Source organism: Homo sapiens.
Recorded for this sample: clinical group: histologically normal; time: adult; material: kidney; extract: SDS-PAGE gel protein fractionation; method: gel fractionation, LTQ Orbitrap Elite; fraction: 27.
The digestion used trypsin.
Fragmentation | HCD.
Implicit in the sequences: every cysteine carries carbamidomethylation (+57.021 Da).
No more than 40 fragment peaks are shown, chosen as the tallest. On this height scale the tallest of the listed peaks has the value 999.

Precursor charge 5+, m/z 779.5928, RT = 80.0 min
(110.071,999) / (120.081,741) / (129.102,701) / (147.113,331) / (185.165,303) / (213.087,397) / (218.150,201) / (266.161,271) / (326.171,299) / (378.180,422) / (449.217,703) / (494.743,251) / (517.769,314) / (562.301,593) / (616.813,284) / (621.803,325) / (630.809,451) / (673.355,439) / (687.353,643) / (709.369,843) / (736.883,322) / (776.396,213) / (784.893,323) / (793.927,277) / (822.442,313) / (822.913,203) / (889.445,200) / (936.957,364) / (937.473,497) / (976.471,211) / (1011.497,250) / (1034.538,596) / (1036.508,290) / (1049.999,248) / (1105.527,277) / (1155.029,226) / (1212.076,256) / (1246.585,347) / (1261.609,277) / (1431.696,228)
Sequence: HKEFFSLFSHIVLGDDPEVQHGKPDPDIFLACAK (0.99)
Modifications: only the fixed ones; Calculated mass: 3892.9247 Da; Error: +0.8 ppm; Matched intensity: 81%; Bonds covered: 19 of 33; Species: Homo sapiens; Precursor neutral mass: 3892.928 Da; Stretches of unproven order: H1-K2, E3-L7, S9-H10, G14-D16, P17-E18, V19-Q20, H21-D25
Fragment matches: 110.071 imm. H, 709.369 y6+, 120.081 imm. F, 449.217 y4+, 129.102 y1-H2O+, 687.353 b11++, 1034.538 y9+, 562.301 y5+, 937.473 y8+, 630.809 b10++, 378.180 y3+, 213.087 internal DP, 936.957 b16++, 147.113 y1+, 621.803 b10-H2O++, 784.893 y14++, 736.883 b12++, 517.769 y9++, 822.442 y7+, 326.171 internal PEV, 1036.508 b8+, 1105.527 b9-H2O+, 266.161 b2+, 1011.497 y18++, 1049.999 b18++, 1155.029 y21++, 776.396 y14-NH3++, 976.471 b17-H2O++, 218.150 y2+, 889.445 b7+